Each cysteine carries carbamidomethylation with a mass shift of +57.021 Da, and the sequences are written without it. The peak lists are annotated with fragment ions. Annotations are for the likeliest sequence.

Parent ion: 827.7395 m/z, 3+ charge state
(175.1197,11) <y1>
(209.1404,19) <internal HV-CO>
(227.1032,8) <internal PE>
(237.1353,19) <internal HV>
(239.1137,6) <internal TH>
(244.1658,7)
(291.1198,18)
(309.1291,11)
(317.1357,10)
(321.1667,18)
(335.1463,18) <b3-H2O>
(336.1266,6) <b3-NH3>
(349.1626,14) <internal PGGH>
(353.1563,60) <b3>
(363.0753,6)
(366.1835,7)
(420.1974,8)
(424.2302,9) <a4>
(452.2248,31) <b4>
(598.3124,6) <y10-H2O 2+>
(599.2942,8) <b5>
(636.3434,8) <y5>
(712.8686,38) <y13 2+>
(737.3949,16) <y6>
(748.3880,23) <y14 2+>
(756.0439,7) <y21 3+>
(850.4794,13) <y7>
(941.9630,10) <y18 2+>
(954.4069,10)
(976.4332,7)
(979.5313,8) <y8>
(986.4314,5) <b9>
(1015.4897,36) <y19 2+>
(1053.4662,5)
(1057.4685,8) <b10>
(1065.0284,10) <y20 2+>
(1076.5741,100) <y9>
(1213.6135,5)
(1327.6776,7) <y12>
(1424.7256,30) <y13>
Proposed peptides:
1) NTHVFGSQDAPGGHPEITFTNVR 0.99
PTMs: none
Formula: C108H161N33O35
Error: +5.4 ppm
Bonds covered: 13 of 22
Source protein: Acyl-CoA dehydrogenase family member 11 (acds-10, O01590)
Position in protein: 797-819
Organism: Caenorhabditis elegans

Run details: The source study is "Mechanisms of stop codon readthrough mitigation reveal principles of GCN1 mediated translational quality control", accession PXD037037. Species in the dataset: Caenorhabditis elegans and Homo sapiens. Digestion: trypsin. Instrument and fragmentation method: Q Exactive HF, HCD.